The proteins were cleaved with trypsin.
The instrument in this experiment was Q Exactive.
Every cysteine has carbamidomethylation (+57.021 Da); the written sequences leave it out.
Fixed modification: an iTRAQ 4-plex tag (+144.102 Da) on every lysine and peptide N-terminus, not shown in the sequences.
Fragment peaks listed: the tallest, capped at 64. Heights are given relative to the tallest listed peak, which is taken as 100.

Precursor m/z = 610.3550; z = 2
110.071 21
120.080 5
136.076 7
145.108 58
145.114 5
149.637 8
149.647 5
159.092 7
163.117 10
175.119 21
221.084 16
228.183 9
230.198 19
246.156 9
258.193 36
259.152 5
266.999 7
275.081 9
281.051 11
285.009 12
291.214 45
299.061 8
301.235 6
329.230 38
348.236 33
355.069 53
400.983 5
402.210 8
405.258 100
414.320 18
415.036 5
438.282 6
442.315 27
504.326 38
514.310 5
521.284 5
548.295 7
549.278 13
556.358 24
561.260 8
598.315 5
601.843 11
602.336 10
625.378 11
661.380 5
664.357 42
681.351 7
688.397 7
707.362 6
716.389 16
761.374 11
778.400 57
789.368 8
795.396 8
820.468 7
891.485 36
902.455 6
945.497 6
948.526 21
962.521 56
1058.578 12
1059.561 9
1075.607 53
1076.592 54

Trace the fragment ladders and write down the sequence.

The precursor appears at m/z 610.3550 with charge 2+; its neutral mass is 1218.695 Da.

y ladder as read from the C-terminus, with water plus a proton (19.018) as the base:
y1 291.214: +272.196 = K(+144.10)
y2 348.236: +57.022 = G
y3 405.258: +57.022 = G
y4 504.326: +99.068 = V
y5 664.357: +160.031 = C(+57.02)
y6 778.400: +114.043 = N
y7 891.485: +113.085 = L/I
y8 962.521: +71.036 = A
How far from the last y ion to MH+? 257.18 = L/I with the terminal +144.10

From the N-terminus, the b series, with one proton (1.007) as its origin:
b1 258.193: +257.186 = L/I with the terminal +144.10
b2 329.230: +71.037 = A
b3 442.315: +113.085 = L/I
b4 556.358: +114.043 = N
b5 716.389: +160.031 = C(+57.02)

Spectrum assigned to LALNCVGGK (calc. 1218.700 Da). The ladders do not distinguish L from I.

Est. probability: 99%
Peak labels:
  145.108 tag ion
  230.198 a1
  258.193 b1
  275.081 NC internal
  291.214 y1
  301.235 a2
  329.230 b2
  348.236 y2
  405.258 y3
  414.320 a3
  442.315 b3
  504.326 y4
  556.358 b4
  601.843 precursor-NH3++
  664.357 y5
  688.397 a5
  716.389 b5
  761.374 y6-NH3
  778.400 y6
  891.485 y7
  945.497 y8-NH3
  962.521 y8